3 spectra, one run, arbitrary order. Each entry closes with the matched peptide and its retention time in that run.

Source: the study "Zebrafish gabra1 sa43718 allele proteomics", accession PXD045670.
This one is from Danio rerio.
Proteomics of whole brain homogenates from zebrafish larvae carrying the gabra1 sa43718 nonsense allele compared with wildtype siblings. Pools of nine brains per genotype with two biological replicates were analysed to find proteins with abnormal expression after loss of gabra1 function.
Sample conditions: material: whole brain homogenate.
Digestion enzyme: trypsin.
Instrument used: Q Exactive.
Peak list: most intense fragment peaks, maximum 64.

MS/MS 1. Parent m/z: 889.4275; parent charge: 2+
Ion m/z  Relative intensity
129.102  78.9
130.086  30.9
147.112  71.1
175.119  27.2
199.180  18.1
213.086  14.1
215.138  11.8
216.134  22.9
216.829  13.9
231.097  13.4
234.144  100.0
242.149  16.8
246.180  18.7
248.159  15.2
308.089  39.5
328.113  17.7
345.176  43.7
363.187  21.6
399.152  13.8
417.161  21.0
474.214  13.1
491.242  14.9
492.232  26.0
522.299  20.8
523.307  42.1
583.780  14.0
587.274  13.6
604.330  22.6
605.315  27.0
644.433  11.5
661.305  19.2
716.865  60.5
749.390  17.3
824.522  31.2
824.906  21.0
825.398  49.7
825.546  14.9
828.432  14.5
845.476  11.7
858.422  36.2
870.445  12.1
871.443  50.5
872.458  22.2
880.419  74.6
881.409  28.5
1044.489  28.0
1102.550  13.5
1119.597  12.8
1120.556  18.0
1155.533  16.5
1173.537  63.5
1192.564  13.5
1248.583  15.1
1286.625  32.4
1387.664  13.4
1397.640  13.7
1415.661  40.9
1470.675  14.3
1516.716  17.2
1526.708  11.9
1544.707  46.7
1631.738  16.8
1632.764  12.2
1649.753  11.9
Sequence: ETDAIQRTEELEESK
Estimated confidence: secure, 99%
Close rivals: none in contention
What each peak is:
y1-H2O	129.102
y1-NH3	130.086
y1	147.112
b2-H2O	213.086
y2-H2O	216.134
b2	231.097
y2	234.144
IQ internal	242.149
b3-H2O	328.113
y3-H2O	345.176
y3	363.187
b4-H2O	399.152
b4	417.161
y4-H2O	474.214
y4	492.232
b10^2+	587.274
y5	605.315
y12^2+	716.865
y14^2+	824.906
precursor-H2O^2+	880.419
b9	1044.489
y9-H2O	1102.550
y9	1120.556
b10-H2O	1155.533
b10	1173.537
b11	1286.625
a12	1387.664
b12-H2O	1397.640
b12	1415.661
a13	1516.716
b13-H2O	1526.708
b13	1544.707
b14	1631.738
Retention time: 122.8 min

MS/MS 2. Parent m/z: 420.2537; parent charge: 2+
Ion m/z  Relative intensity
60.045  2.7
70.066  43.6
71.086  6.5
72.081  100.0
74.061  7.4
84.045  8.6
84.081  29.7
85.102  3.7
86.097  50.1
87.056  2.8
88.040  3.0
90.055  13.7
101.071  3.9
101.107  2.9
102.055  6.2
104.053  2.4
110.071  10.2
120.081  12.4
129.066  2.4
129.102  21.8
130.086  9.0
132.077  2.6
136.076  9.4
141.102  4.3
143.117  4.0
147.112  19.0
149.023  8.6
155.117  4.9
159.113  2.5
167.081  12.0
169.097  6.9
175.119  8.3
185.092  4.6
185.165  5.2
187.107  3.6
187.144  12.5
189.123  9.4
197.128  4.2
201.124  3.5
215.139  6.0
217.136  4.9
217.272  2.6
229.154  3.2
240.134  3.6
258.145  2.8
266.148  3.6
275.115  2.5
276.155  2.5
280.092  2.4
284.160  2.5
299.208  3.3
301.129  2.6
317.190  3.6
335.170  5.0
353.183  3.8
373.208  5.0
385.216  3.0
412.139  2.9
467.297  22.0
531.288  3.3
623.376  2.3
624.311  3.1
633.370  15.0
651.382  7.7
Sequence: KVAPAPSVA
Estimated confidence: secure, 99%
Close rivals: none in contention
What each peak is:
imm(S)	60.045
imm(P)	70.066
imm(V)	72.081
imm(K-NH3)	84.081
y1	90.055
a1	101.107
y2	189.123
APA internal	240.134
y3-H2O	258.145
PAP internal	266.148
y3	276.155
PSV internal	284.160
b3	299.208
b7-H2O^2+	317.190
PAPS internal	353.183
y4	373.208
b5	467.297
b7-H2O	633.370
b7	651.382
Retention time: 84.1 min

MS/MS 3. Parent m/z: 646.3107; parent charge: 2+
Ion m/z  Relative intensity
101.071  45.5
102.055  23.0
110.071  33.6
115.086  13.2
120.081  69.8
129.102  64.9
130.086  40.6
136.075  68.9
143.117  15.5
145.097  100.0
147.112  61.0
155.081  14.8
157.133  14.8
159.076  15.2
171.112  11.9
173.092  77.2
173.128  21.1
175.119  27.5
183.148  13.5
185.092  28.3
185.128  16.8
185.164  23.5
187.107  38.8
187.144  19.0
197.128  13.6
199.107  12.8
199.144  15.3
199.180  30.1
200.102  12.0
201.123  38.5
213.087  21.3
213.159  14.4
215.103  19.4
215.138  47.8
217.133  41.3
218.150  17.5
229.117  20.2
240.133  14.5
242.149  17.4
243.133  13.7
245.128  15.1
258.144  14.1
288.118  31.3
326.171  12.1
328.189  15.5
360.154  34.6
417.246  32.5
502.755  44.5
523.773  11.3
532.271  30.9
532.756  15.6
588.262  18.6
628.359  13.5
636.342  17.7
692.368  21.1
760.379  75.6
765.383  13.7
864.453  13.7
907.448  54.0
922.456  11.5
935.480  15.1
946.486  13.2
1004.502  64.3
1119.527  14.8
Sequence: TADPFDLDAQAK
Estimated confidence: secure, 99%
Close rivals: none in contention
What each peak is:
imm(Q)	101.071
imm(F)	120.081
y1-H2O	129.102
y1-NH3	130.086
a2	145.097
y1	147.112
b2-H2O	155.081
b2	173.092
DP-CO internal	185.092
AQ internal	200.102
y2-NH3	201.123
DP internal	213.087
PF-CO internal	217.133
y2	218.150
DL internal	229.117
PF internal	245.128
b3	288.118
DPF internal	360.154
y4	417.246
y9^2+	502.755
y5	532.271
PFDLD internal	588.262
y7	760.379
y8	907.448
y9	1004.502
y10	1119.527
Retention time: 147.0 min